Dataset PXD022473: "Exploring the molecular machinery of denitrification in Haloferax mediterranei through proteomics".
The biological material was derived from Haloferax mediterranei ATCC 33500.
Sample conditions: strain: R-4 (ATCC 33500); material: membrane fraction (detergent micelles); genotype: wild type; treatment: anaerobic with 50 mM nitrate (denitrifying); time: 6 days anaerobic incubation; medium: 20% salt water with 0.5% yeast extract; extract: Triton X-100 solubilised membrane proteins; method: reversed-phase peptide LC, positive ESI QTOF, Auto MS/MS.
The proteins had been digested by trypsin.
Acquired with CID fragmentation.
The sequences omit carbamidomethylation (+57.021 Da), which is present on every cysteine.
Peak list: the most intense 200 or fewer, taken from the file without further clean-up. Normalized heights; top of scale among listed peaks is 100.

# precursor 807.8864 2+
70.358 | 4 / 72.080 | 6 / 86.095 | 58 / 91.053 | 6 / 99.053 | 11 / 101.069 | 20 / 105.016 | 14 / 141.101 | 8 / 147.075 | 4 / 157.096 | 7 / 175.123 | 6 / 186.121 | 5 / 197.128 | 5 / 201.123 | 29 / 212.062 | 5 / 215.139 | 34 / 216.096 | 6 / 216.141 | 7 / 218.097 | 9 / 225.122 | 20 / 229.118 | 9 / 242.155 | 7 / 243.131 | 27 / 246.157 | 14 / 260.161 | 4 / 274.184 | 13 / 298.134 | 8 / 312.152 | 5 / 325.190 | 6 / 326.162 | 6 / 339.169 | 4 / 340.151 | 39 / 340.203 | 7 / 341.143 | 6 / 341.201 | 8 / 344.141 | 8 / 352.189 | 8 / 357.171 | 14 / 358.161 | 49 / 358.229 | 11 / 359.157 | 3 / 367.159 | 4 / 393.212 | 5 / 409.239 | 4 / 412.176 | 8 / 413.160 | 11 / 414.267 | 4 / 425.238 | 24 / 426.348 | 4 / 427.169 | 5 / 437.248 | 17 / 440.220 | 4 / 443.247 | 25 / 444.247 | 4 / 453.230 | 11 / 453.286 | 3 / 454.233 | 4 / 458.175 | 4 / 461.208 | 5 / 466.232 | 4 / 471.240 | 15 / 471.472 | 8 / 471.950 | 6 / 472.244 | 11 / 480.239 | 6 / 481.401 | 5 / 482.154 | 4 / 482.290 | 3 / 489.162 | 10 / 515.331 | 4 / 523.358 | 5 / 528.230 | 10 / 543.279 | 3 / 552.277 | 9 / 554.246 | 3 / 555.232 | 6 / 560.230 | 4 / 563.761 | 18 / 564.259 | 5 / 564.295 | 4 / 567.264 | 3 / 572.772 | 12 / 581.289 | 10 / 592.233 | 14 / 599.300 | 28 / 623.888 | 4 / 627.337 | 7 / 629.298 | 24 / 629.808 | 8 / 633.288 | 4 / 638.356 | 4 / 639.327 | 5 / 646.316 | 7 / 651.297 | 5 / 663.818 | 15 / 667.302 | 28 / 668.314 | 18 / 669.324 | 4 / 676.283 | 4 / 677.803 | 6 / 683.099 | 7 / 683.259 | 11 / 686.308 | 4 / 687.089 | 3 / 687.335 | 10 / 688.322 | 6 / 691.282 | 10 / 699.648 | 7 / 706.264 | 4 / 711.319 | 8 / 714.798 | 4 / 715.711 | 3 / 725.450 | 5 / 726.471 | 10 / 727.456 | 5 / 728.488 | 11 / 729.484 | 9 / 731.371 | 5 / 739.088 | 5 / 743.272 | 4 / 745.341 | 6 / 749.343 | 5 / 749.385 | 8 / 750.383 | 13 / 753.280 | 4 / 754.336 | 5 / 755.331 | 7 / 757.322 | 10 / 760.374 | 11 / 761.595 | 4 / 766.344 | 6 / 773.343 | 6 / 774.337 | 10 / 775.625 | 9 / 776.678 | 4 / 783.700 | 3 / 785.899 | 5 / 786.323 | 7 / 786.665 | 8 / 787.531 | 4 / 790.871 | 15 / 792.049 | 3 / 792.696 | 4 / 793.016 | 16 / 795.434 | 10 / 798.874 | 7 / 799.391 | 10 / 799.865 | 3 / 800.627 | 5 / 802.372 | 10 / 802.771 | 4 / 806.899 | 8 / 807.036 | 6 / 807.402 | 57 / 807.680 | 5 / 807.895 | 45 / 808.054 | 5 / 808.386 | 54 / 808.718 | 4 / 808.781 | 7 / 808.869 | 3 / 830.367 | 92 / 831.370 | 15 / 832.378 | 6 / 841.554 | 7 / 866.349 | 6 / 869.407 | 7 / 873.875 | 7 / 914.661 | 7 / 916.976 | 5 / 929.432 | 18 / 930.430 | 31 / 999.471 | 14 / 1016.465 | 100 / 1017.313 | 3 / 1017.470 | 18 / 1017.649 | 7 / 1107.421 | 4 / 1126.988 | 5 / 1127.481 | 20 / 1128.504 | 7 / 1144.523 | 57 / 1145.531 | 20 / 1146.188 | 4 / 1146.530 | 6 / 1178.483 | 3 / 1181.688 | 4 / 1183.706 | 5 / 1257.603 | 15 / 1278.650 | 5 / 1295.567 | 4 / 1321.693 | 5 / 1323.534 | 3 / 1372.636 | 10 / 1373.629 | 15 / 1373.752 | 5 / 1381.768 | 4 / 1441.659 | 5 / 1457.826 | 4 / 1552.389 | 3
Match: EIDLQSVYDDYVR, 0.99
Elemental formula: C71H107N17O26; Matched intensity: 45%; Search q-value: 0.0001; Taxon: Haloferax mediterranei; Neutral mass: 1613.758 Da; Stretches of unproven order: E1-I2, V12-R13
Marked peaks:
| m/z | ion |
|---|---|
| 274.184 | y2 |
| 437.248 | y3 |
| 552.277 | y4 |
| 667.302 | y5 |
| 830.367 | y6 |
| 929.432 | y7 |
| 1016.465 | y8 |
| 1144.523 | y9 |
| 572.772 | y9^2+ |
| 1257.603 | y10 |
| 629.298 | y10^2+ |
| 1372.636 | y11 |
| 243.131 | b2 |
| 358.161 | b3 |
| 471.240 | b4 |
| 599.300 | b5 |
| 1127.481 | y9-NH3 |
| 563.761 | y9-H2O^2+ |
| 677.803 | y11-H2O^2+ |
| 225.122 | b2-H2O |
| 340.151 | b3-H2O |
| 453.230 | b4-H2O |
| 581.289 | b5-H2O |
| 668.314 | b6-H2O |
| 215.139 | a2 |
| 443.247 | a4 |
| 798.874 | p-H2O^2+ |
| 201.123 | internal ID-CO |
| 216.096 | internal QS |
| 229.118 | internal ID |
| 72.080 | immonium V |
| 86.095 | immonium L/I |
| 101.069 | immonium Q |
| 216.141 | a2 M+1 |
| 444.247 | a4 M+1 |
| 454.233 | b4-H2O M+1 |
| 564.259 | y9-H2O^2+ M+1 |
| 831.370 | y6 M+1 |
| 832.378 | y6 M+2 |
| 1017.470 | y8 M+1 |
| 1145.531 | y9 M+1 |
| 1146.530 | y9 M+2 |
| 1373.629 | y11 M+1 |